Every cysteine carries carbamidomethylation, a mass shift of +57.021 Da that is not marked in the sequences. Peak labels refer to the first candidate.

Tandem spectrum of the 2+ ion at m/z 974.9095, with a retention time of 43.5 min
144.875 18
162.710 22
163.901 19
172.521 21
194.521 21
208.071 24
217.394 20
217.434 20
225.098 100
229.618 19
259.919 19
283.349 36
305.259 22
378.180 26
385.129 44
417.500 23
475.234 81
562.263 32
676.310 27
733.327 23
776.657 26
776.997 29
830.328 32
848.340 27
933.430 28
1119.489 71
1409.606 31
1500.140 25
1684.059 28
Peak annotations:
378.180,y3
475.234,y4
562.263,y5
676.310,y6
933.430,y8
1119.489,y10
225.098,b2
385.129,b3
830.328,b7
Putative IDs: {"SHCCATLGEAWNSPCAK": "confident"}
PTMs: only the fixed ones
Molecular formula: C79H121N25O27S3
Monoisotopic mass: 1947.8026 Da
Share of listed intensity explained: 48%
Bonds covered: 8 of 16
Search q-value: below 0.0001
Protein: Fibrillin-1 (fbn1, A0A8P4KN02)
Protein positions: 911-927
Order not shown by the fragments: S1-H2, C4-L7, G8-E9, A10-W11, C15-K17

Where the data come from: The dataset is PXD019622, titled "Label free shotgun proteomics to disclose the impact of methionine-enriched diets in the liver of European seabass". Species: Dicentrarchus labrax. Conditions of this sample: material: liver; time: 85 days of feeding. Digestion protease: trypsin. Spectra from Q Exactive.